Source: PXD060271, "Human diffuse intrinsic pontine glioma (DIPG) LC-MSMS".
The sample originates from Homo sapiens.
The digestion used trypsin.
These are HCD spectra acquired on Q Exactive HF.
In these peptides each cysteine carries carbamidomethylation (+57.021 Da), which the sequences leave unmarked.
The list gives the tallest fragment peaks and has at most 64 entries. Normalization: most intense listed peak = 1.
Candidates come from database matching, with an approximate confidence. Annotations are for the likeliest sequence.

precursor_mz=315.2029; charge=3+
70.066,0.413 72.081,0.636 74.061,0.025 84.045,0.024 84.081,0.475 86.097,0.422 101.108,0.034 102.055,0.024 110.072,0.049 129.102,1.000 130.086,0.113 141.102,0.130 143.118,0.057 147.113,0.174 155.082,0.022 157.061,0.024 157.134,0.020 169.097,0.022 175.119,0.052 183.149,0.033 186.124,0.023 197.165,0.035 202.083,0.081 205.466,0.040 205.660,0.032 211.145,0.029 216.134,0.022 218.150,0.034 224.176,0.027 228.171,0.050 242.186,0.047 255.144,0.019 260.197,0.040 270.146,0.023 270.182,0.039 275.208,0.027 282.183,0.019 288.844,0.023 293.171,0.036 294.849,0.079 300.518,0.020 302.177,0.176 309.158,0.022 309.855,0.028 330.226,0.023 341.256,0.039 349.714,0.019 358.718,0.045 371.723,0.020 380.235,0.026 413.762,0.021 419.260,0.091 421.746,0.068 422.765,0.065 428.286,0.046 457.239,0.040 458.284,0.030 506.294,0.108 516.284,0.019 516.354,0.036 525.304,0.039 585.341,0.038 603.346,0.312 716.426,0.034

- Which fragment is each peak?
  [(147.113, "y1"), (74.061, "y1^2"), (275.208, "y2"), (419.260, "y4"), (506.294, "y5"), (603.346, "y6"), (302.177, "y6^2"), (716.426, "y7"), (358.718, "y7^2"), (422.765, "y8^2"), (228.171, "b2"), (341.256, "b3"), (129.102, "y1-18"), (130.086, "y1-17"), (585.341, "y6-18"), (293.171, "y6-18^2"), (349.714, "y7-18^2"), (413.762, "y8-18^2"), (211.145, "b2-17"), (216.134, "SK internal"), (242.186, "KL internal"), (457.239, "PSGSK internal"), (70.066, "imm P"), (72.081, "imm V"), (84.081, "imm K-17"), (86.097, "imm L/I"), (101.108, "imm K")]

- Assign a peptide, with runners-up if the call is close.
  VKLPSGSKK
Estimated probability: 99%